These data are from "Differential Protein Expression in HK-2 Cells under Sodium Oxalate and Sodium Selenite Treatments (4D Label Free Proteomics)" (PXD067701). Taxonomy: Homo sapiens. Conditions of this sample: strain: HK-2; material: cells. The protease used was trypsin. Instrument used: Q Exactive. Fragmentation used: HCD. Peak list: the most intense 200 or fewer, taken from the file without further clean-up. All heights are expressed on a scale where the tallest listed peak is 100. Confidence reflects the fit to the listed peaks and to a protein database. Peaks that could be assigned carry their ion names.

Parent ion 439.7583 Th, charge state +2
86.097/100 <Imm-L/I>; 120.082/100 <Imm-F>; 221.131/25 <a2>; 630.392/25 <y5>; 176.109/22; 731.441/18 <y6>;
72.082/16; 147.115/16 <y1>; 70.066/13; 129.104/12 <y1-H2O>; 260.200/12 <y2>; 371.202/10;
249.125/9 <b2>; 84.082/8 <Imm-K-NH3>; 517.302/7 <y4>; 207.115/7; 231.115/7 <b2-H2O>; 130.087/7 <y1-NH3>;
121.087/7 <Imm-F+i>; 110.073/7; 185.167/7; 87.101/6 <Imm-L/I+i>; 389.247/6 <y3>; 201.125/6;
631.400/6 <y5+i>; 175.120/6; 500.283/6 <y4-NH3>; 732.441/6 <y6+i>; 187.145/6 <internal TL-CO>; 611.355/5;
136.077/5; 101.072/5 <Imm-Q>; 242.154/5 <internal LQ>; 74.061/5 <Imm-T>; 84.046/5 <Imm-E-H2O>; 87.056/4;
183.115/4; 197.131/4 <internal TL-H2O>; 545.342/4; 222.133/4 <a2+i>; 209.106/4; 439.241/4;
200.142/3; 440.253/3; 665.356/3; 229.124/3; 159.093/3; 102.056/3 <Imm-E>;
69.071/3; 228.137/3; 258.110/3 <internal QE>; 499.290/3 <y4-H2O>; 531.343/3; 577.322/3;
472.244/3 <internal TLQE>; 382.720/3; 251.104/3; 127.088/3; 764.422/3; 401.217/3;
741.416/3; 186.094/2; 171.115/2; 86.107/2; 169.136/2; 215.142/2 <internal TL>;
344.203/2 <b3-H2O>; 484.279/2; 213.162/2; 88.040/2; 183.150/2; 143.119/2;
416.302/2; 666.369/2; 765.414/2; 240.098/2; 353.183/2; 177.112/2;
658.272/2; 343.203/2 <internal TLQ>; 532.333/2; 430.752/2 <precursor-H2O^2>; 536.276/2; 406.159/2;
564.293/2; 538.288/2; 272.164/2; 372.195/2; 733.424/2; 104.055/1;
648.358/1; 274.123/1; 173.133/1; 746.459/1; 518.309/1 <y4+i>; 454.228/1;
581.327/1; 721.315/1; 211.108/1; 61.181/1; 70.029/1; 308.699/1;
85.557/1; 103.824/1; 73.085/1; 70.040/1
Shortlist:
  FTLQELK - almost certain, 99%
Mods: none
Chemical formula: C41H67N9O12
Precursor error: +12.7 ppm
Cleavages seen: 6 of 6
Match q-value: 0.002
Source protein: Ran GTPase-activating protein 1 (RANGAP1, P46060)
Organism: Homo sapiens
Precursor neutral mass: 877.502 Da
Cleavage: one end was not made by the enzyme
Stretches of unproven order: none